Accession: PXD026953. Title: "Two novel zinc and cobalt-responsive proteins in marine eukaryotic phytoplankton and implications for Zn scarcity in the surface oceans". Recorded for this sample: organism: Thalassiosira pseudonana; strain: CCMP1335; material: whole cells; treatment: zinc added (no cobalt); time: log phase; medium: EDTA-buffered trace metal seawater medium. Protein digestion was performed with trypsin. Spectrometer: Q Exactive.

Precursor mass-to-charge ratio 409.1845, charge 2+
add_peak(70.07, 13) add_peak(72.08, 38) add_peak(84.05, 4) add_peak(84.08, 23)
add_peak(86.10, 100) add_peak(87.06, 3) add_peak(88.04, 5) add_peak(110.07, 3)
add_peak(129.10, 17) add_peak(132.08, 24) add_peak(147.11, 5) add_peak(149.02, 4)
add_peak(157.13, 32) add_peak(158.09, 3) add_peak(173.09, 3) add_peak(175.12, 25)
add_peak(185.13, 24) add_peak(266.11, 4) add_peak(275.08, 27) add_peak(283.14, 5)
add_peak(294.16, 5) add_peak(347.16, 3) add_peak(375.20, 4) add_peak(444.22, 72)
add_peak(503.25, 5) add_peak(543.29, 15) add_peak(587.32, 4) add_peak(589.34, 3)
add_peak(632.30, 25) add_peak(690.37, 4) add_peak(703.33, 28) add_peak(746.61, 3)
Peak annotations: y1 +R = 175.12, y3 +GD = 347.16, y4 +P = 444.22, y5 +V = 543.29, b2 +NC[+57.0215] = 275.08, y1-NH3 = 158.09, a1 = 87.06, immonium P = 70.07, immonium V = 72.08, immonium D = 88.04
Possible peptides:
* NC[+57.0215]VPGDR (confidence 0.99)
Mods: carbamidomethylation on C2; Calculated monoisotopic mass: 816.3548 Da; Backbone bonds with an ion: 4 of 6; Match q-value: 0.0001; Order not shown by the fragments: N1-C2, G5-D6